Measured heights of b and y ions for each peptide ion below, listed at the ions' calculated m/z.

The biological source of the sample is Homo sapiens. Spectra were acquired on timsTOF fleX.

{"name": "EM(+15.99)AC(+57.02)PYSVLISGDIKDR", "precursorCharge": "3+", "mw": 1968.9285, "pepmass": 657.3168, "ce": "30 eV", "mz": [508.15,683.37,703.37,731.90,790.41,811.91,847.43,855.30,903.49,1016.57,1067.45], "relInt": [9.0,68.0,40.2,100.0,60.6,46.7,41.8,17.2,28.7,37.7,10.7], "ion": ["b4","y12 2+","y6","y13 2+","y7","y14 2+","y15 2+","b7","y8","y9","b9"]}

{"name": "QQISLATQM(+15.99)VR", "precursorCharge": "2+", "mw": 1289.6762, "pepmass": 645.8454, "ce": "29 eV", "mz": [370.21,457.24,549.28,570.32,650.33,721.37,834.45,921.48,1017.50,1034.57,1162.62], "relInt": [72.4,36.2,26.6,100.0,60.6,41.5,20.2,61.7,26.6,46.8,72.4], "ion": ["b3","b4","y4","b5","y5","y6","y7","y8","b9","y9","y10"]}

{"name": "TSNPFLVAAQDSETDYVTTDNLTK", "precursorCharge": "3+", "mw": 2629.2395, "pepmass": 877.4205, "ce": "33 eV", "mz": [446.24,547.25,590.31,660.34,691.36,759.40,792.41,830.44,865.39,891.48,900.91,901.48,936.43,985.96,1029.54,1054.54,1116.04,1144.56,1164.57,1169.57,1231.60,1270.62,1360.64], "relInt": [48.2,64.0,26.3,56.2,58.8,53.5,79.0,27.2,36.8,86.9,56.2,19.3,100.0,63.1,60.5,39.5,52.6,57.0,75.4,34.2,33.3,21.1,34.2], "ion": ["y8 2+","b5","y5","b6","y6","b7","y7","b8","y15 2+","y8","y16 2+","b9","y17 2+","y18 2+","b10","y9","y20 2+","b11","y21 2+","y10","b12","y11","b13"]}

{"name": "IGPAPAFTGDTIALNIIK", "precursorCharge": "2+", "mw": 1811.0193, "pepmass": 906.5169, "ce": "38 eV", "mz": [260.20,268.17,339.20,373.28,436.26,487.32,507.29,600.41,654.36,671.45,755.41,784.53,885.58,927.46,1000.60,1028.50,1057.63,1141.59,1158.67,1212.63,1305.74,1473.83,1641.92], "relInt": [42.2,81.9,43.4,48.2,66.3,78.3,66.3,77.1,91.6,83.2,100.0,27.7,84.3,25.3,60.3,27.7,24.1,80.7,25.3,15.7,21.7,10.8,24.1], "ion": ["y2","b3","b4","y3","b5","y4","b6","y5","b7","y6","b8","y7","y8","b10","y9","b11","y10","b12","y11","b13","y12","y14","y16"]}

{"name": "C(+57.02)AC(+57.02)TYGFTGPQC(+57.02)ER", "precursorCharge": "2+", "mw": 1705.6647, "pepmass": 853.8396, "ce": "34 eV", "mz": [304.16,392.11,464.19,493.15,656.22,689.30,713.24,746.33,847.37,860.31,961.35,994.44,1051.46,1214.53,1315.57,1475.60], "relInt": [50.3,41.0,23.7,35.3,100.0,30.9,20.9,43.2,56.8,14.4,34.5,7.9,6.5,28.1,13.7,13.7], "ion": ["y2","b3","y3","b4","b5","y5","b6","y6","y7","b7","b8","y8","y9","y10","y11","y12"]}